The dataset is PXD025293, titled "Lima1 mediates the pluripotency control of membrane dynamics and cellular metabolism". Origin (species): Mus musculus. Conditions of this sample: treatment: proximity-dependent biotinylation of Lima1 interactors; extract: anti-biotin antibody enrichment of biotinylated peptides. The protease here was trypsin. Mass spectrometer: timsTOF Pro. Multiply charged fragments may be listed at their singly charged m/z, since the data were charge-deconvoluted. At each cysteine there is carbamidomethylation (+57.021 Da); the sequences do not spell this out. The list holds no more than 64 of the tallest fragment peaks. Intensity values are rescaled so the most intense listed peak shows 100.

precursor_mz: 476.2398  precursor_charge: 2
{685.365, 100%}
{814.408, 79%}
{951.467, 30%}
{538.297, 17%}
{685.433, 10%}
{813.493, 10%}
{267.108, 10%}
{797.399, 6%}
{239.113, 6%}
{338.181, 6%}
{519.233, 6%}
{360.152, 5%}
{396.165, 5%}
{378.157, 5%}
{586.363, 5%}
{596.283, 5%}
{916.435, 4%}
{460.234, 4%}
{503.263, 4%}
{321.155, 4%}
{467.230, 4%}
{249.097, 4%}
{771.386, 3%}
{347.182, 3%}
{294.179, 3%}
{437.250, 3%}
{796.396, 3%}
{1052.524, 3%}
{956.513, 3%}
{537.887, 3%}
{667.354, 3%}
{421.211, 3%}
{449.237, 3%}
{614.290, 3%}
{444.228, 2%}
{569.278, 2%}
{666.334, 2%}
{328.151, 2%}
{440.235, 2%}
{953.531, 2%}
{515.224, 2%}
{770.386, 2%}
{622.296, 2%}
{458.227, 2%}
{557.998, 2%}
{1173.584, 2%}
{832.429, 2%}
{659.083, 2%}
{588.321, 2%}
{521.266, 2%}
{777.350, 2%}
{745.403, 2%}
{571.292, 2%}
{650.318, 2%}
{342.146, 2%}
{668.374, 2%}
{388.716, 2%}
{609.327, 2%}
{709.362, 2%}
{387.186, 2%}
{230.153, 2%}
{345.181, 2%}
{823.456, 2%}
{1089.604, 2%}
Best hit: HEFTVYR - almost certain, 99%
Modified residues: none
Chemical formula: C44H62N12O12
Calculated monoisotopic mass: 950.4610 Da
Error: +4.2 ppm
Share of listed intensity explained: 68%
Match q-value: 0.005
Observed mass: 950.465 Da
Peptide ends: one end was not made by the enzyme
Stretches of unproven order: none
Annotation: 239.113 = a2 | 249.097 = b2-H2O | 267.108 = b2 | 321.155 = y2-NH3 | 338.181 = y2 | 396.165 = b3-H2O | 437.250 = y3 | 467.230 = precursor-H2O 2+ | 515.224 = b4 | 521.266 = y4-NH3 | 538.297 = y4 | 596.283 = b5-H2O | 614.290 = b5 | 667.354 = y5-H2O | 685.365 = y5 | 777.350 = b6 | 796.396 = y6-H2O | 814.408 = y6 | 951.467 = precursor